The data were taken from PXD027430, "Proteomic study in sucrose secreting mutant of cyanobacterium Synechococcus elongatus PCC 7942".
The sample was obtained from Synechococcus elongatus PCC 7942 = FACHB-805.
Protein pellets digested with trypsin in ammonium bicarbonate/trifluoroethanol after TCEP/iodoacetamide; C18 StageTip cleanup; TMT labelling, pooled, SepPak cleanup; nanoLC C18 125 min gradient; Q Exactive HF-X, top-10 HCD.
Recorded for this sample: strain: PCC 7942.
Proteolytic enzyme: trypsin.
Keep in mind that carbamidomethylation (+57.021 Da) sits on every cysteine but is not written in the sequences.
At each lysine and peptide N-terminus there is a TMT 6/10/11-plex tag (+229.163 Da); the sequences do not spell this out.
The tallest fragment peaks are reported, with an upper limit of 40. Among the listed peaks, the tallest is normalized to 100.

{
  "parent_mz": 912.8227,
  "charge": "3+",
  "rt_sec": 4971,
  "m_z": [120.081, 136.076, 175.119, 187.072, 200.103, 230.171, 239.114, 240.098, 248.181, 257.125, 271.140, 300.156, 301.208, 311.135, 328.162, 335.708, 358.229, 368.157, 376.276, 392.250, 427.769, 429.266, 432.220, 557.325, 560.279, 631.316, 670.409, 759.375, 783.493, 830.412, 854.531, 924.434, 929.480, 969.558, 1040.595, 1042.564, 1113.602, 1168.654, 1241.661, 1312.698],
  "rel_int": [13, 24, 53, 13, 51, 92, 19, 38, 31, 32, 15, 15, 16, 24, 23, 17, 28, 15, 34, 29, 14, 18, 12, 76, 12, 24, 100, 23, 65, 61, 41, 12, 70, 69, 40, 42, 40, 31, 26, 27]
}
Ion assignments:
ion	m/z
y1	175.12
internal AD	187.07
internal AQ	200.10
whole tag	230.17
internal QQ	257.13
internal AQA	271.14
internal LAD	300.16
internal AQQ	328.16
b1	358.23
b2	429.27
y3	432.22
b3	557.33
y4	560.28
y5	631.32
b4	670.41
y6	759.38
b5	783.49
y7	830.41
b6	854.53
y8	929.48
b7	969.56
b8	1040.60
y9	1042.56
y10	1113.60
b9	1168.65
y11	1241.66
y12	1312.70
Top candidate: QAQILADAQQQAQAIVAQAQQER
Confidence in the match: firm, 99%
Mods: only the fixed ones
Precursor error: -2.0 ppm
Share of listed intensity explained: 79%
Backbone bonds with an ion: 20 of 22
Neutral mass: 2735.446 Da
Residues whose order the peaks leave open: Q21-E22